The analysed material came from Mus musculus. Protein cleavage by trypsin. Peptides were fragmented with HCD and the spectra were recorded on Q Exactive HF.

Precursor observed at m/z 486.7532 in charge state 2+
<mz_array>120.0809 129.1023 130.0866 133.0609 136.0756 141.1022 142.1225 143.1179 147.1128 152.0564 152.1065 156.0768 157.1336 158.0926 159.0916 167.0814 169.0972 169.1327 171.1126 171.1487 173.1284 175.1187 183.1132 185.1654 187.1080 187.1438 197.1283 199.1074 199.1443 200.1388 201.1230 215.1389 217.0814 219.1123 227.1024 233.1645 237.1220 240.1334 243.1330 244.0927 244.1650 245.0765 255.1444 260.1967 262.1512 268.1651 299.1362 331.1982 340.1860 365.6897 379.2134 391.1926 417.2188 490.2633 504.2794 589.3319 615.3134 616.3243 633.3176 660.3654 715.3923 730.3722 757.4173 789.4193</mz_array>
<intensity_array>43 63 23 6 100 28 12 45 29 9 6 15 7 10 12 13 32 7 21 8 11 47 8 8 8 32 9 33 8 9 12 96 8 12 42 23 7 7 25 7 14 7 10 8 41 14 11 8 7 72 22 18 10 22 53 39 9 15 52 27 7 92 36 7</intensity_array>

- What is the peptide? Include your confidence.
  LEPELESR
Certainty: 99%

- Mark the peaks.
  158.0926 y1-17, 175.1187 y1, 215.1389 a2, 243.1330 b2, 262.1512 y2, 340.1860 b3, 365.6897 y6(2+), 391.1926 y3, 504.2794 y4, 615.3134 y5-18, 633.3176 y5, 730.3722 y6

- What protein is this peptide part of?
  Dolichyl-diphosphooligosaccharide--protein glycosyltransferase subunit 1 (Rpn1, Q91YQ5), residues 74 to 81.

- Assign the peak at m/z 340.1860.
  What appears at m/z 340.1860 is b3, namely the first 3 residues (LEP), charge 1+.

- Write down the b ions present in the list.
  b2 and b3.

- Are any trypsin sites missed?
  No missed sites.